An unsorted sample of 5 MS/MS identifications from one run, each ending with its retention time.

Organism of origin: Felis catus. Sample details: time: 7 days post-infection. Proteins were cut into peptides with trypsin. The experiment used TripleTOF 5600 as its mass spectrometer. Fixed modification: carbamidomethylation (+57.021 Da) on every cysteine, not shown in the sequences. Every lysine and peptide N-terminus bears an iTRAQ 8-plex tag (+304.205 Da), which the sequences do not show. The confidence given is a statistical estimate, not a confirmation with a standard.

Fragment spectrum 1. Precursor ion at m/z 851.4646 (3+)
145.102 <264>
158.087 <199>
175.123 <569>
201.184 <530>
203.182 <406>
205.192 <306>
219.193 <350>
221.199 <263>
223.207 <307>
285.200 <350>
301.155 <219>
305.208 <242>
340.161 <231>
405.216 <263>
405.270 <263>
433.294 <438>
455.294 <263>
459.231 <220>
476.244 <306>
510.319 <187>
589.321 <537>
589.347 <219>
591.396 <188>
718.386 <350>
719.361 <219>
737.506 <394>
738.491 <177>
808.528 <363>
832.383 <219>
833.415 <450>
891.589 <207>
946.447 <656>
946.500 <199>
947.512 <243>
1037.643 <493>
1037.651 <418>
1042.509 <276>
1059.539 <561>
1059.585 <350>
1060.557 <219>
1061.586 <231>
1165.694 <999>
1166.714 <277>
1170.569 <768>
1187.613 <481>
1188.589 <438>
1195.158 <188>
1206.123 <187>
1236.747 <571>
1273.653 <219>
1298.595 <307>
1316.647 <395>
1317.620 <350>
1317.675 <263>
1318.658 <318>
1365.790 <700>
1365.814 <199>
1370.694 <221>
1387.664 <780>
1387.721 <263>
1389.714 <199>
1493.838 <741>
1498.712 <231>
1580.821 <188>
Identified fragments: 305.208 (tag ion); 405.216 (y(3)+); 455.294 (b(3)++); 476.244 (y(4)+); 510.319 (b(4)-H2O++); 589.321 (y(5)+); 718.386 (y(6)+); 737.506 (b(1)+); 891.589 (b(3)-H2O+); 946.447 (y(8)+); 1037.651 (b(4)+); 1042.509 (y(9)-NH3+); 1059.539 (y(9)+); 1165.694 (b(5)+); 1170.569 (y(10)-NH3+); 1187.613 (y(10)+); 1236.747 (b(6)+); 1316.647 (y(11)+); 1365.790 (b(7)+); 1387.664 (y(12)+); 1493.838 (b(8)+); 1498.712 (y(13)-NH3+)
Leading candidate: KATQQAEQLNNELATER
ID confidence: confident
Could also be: none
tR = 28.6 min

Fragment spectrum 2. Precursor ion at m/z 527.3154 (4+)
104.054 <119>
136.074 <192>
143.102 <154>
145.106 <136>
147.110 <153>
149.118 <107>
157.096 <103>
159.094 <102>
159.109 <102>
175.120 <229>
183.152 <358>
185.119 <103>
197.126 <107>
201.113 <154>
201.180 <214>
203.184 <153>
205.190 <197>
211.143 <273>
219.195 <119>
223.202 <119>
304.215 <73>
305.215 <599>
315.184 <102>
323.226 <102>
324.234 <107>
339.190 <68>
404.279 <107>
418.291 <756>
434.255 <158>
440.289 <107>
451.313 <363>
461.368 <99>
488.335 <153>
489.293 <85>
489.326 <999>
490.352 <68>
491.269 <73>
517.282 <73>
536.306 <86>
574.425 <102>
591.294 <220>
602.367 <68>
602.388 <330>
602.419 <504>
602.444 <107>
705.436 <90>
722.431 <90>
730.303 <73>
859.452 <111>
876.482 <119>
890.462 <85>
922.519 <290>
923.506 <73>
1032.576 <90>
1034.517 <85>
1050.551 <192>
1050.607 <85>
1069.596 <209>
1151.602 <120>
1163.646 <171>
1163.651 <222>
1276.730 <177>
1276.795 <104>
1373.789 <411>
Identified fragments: 104.054 (imm(M)); 175.120 (y(1)+); 418.291 (b(1)+); 489.326 (b(2)+); 517.282 (y(6)-NH3++); 574.425 (a(3)+); 602.419 (b(3)+); 722.431 (y(3)+); 922.519 (y(5)+); 1032.576 (y(6)-H2O+); 1050.551 (y(6)+); 1163.651 (y(7)+); 1276.730 (y(8)+); 1373.789 (y(9)+)
Leading candidate: IALMPLLQAEKDR
ID confidence: confident
Could also be: none
tR = 44.2 min

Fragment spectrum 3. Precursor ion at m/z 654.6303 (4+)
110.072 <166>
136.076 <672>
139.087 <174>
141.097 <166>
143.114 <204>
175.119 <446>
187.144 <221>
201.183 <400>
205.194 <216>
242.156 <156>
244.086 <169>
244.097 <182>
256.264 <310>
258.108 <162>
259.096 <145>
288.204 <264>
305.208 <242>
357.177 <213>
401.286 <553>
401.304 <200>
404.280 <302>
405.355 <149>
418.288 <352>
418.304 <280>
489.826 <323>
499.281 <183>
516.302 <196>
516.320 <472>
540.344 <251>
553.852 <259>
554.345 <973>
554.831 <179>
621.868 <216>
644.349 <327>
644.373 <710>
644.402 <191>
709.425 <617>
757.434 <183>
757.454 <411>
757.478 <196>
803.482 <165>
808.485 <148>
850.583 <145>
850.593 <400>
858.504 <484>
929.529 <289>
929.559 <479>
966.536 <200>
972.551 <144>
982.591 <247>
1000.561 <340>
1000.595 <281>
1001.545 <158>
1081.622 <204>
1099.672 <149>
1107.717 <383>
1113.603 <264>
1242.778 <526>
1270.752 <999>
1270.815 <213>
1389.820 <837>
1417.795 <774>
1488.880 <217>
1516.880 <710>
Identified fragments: 136.076 (imm(Y)); 175.119 (y(1)+); 258.108 (internal-QE); 288.204 (y(2)+); 357.177 (internal-LQD); 401.286 (y(3)+); 418.304 (b(1)+); 489.826 (b(3)++); 499.281 (y(4)-NH3+); 516.320 (y(4)+); 554.345 (b(4)++); 644.373 (y(5)+); 709.425 (b(6)++); 757.454 (y(6)+); 808.485 (b(8)++); 850.593 (b(2)+); 858.504 (y(7)+); 929.529 (y(8)+); 1000.595 (y(9)+); 1081.622 (y(10)-H2O+); 1107.717 (b(4)+); 1270.752 (b(5)+); 1516.880 (b(7)+)
Leading candidate: LKQEYFVVAATLQDIIR
ID confidence: probable
Could also be: none
tR = 53.6 min

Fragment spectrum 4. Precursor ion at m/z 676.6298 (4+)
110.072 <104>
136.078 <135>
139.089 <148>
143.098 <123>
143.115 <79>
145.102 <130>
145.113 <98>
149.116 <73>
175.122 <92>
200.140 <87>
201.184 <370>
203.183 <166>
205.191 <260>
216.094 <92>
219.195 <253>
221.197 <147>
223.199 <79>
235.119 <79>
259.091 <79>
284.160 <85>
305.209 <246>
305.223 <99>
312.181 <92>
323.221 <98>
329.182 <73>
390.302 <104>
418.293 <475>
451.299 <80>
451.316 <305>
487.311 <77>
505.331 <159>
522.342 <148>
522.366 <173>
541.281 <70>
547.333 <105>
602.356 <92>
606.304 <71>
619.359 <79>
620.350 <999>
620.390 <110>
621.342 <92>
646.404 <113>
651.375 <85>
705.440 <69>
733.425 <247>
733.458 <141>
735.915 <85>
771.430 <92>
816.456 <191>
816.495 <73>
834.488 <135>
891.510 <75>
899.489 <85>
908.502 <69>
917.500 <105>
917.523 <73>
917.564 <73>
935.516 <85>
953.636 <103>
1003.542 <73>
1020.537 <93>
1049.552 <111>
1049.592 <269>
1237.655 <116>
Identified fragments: 305.209 (tag ion); 329.182 (internal-TNL); 390.302 (a(1)+); 418.293 (b(1)+); 451.316 (y(1)+); 487.311 (b(2)-H2O+); 505.331 (b(2)+); 522.342 (y(2)+); 602.356 (b(3)-H2O+); 620.350 (b(3)+); 705.440 (a(4)+); 733.425 (b(4)+); 735.915 (y(7)++); 771.430 (y(8)++); 834.488 (b(5)+); 917.523 (b(6)-H2O+); 935.516 (y(11)++); 1049.592 (b(7)+)
Leading candidate: ISDLTTNLAEEEEKAK
ID confidence: confident
Could also be: none
tR = 39.1 min

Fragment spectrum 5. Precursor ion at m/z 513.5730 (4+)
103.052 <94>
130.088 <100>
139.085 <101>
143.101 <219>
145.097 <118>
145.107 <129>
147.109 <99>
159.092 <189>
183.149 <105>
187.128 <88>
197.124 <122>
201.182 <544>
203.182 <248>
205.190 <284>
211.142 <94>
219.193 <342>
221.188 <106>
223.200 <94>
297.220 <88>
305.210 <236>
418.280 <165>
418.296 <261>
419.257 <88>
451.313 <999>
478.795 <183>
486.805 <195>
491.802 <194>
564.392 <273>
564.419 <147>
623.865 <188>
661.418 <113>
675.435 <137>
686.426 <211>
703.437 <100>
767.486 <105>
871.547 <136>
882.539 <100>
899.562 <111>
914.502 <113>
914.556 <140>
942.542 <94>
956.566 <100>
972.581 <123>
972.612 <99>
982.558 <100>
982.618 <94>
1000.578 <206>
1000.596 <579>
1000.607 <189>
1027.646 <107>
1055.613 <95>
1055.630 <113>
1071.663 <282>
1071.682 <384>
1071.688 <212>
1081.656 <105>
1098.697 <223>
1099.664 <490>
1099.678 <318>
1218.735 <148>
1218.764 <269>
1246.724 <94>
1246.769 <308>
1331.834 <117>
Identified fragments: 305.210 (tag ion); 418.296 (b(1)+); 451.313 (y(1)+); 491.802 (b(6)-H2O++); 564.392 (y(2)+); 623.865 (b(8)++); 675.435 (a(3)+); 686.426 (b(3)-NH3+); 703.437 (b(3)+); 882.539 (b(5)-NH3+); 899.562 (b(5)+); 972.612 (a(6)+); 982.618 (b(6)-H2O+); 1000.607 (b(6)+); 1071.682 (a(7)+); 1081.656 (b(7)-H2O+); 1099.678 (b(7)+); 1246.724 (b(8)+); 1331.834 (y(9)-NH3+)
Leading candidate: IERPVTVFLQLK
ID confidence: confident
Could also be: none
tR = 44.3 min